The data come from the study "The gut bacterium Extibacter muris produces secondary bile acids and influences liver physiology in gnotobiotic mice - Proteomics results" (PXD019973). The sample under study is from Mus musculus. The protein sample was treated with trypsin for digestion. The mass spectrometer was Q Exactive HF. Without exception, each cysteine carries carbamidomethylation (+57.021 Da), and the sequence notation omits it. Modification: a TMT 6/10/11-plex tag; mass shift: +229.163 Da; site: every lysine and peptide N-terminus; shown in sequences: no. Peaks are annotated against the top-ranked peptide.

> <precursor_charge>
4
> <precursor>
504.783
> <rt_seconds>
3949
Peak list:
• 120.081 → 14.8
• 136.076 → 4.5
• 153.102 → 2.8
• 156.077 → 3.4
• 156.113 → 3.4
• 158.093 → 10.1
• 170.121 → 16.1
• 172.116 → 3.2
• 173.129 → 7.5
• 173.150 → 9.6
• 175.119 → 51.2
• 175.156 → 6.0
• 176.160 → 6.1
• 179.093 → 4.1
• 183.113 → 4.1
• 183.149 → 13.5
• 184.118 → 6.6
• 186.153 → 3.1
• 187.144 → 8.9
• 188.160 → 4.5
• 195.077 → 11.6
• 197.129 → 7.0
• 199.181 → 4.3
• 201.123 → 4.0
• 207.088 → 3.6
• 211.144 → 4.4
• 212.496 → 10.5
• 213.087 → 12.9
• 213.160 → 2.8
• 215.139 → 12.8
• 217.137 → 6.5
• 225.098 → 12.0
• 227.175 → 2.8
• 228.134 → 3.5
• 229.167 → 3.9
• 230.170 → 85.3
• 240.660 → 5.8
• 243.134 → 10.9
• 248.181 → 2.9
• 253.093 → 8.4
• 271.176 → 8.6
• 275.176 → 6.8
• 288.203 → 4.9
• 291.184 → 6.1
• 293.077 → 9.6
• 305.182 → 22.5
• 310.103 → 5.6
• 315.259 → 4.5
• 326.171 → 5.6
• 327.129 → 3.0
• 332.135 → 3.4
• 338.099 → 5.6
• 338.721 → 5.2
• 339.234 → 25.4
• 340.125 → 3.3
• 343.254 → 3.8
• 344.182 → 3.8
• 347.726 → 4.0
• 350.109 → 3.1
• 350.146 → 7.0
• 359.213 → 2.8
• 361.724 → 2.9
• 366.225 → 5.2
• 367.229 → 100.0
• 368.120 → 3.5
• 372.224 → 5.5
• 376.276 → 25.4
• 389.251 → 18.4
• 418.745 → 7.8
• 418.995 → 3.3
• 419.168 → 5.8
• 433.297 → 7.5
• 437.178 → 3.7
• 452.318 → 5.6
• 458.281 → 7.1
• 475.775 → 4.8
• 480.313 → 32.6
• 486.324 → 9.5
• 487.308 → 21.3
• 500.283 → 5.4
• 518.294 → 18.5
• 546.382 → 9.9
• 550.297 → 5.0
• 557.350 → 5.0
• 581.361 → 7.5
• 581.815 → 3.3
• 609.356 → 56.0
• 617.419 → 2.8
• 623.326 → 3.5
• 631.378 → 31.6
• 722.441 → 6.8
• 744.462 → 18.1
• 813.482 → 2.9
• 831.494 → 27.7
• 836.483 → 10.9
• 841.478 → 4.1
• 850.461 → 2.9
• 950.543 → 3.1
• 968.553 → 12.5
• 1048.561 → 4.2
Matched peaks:
ion	m/z
y1+ +R	175.119
y2+ +L	288.203
y3+ +T	389.251
y4+ +E	518.294
y5+ +I	631.378
y6+ +I	744.462
y7+ +S	831.494
y8+ +H	968.553
b1+ +H	367.229
b1++	184.118
b2+ +L	480.313
b2++	240.660
b3+ +E	609.356
b3++	305.182
b4+ +I	722.441
b4++	361.724
b5+ +N	836.483
b5++	418.745
b7+ +PD	1048.561
b11+++	500.283
y1-NH3+	158.093
y2-NH3+	271.176
y3-NH3+	372.224
y7-H2O+	813.482
y8-H2O+	950.543
y8-H2O++	475.775
y10-H2O++	581.815
a1+	339.234
a2+	452.318
a3+	581.361
internal-SI-CO	173.129
internal-SI-H2O	183.113
internal-TL-CO	187.144
internal-TL-H2O	197.129
internal-II-CO	199.181
internal-SI	201.123
internal-HS-H2O	207.088
internal-PD	213.087
internal-TL	215.139
internal-HS	225.098
internal-II	227.175
internal-IN	228.134
internal-LE	243.134
internal-DH	253.093
internal-IET-H2O	326.171
internal-NPD	327.129
internal-DHS	340.125
internal-IET	344.182
internal-PDH	350.146
internal-PDHS	437.178
whole tag	230.170
Peptide: HLEINPDHSIIETLR
P(correct): 0.99
Modified residues: only the fixed ones
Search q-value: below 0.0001
From protein: Heat shock protein HSP 90-alpha (Hsp90aa1, P07901)
Order taken from the database: P6-D7